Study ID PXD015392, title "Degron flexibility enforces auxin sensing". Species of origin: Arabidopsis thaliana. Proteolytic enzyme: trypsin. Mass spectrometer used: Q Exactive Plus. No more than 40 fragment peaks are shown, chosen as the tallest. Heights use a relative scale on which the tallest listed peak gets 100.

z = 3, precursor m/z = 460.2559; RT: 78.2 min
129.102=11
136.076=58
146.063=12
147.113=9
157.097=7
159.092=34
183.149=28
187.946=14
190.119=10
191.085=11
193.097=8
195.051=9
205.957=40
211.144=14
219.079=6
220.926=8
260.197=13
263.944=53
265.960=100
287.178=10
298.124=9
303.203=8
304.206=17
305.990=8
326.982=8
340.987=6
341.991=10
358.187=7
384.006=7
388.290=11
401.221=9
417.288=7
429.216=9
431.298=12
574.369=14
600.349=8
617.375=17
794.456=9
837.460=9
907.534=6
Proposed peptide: MSPILGYWK[Carbamyl]IK
How sure: 90%
Modified residues: carbamylation on K9; Elemental formula: C66H103N15O15S; Calculated mass: 1377.7479 Da; Precursor mass error: -1.5 ppm; Backbone bonds with an ion: 7 of 10; Organism: Schistosoma japonicum; Measured neutral mass: 1377.746 Da
Peak labels:
136.08,Imm-Y
159.09,Imm-W
617.38,y4
260.20,y2
431.30,y3
129.10,y1-H2O
191.09,a2
837.46,y6
298.12,b3-H2O
429.22,b4
401.22,a4
147.11,y1
600.35,y4-NH3
219.08,b2